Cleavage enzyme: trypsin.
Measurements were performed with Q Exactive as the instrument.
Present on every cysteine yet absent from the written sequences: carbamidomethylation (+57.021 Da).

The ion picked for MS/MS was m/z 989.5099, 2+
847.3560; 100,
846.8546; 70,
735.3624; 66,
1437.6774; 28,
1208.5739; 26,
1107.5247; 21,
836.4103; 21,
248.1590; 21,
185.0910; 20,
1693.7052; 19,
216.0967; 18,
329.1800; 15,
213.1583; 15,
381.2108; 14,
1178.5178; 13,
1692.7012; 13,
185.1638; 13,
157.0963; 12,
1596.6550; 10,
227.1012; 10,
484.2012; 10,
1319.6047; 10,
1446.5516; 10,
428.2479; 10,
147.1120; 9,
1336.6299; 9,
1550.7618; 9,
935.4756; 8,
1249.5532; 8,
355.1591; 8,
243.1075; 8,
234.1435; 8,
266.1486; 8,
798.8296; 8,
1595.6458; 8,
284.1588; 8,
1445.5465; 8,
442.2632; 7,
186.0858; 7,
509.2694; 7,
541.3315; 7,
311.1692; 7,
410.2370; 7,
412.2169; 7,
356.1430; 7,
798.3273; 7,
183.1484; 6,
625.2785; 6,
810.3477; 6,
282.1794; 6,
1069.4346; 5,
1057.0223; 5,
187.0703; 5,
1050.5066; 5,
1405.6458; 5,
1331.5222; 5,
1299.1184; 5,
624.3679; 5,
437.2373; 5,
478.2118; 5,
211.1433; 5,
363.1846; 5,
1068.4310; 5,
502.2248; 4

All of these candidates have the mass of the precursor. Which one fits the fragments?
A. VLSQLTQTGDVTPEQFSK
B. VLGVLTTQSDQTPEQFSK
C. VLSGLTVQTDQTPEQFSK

(A)

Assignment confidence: 0.99
What each peak is: 147.11 [y1], 234.14 [y2], 381.21 [y3], 509.27 [y4], 735.36 [y6], 836.41 [y7], 935.48 [y8], 1050.51 [y9], 1107.52 [y10], 1208.57 [y11], 1336.63 [y12], 1437.68 [y13], 1550.76 [y14], 213.16 [b2], 428.25 [b4], 541.33 [b5], 1319.60 [y12-NH3], 282.18 [b3-H2O], 410.24 [b4-H2O], 624.37 [b6-H2O], 185.16 [a2], 311.17 [internal LSQ-H2O], 329.18 [internal LSQ], 355.16 [internal PEQ], 442.26 [internal LSQL], 502.22 [internal PEQF]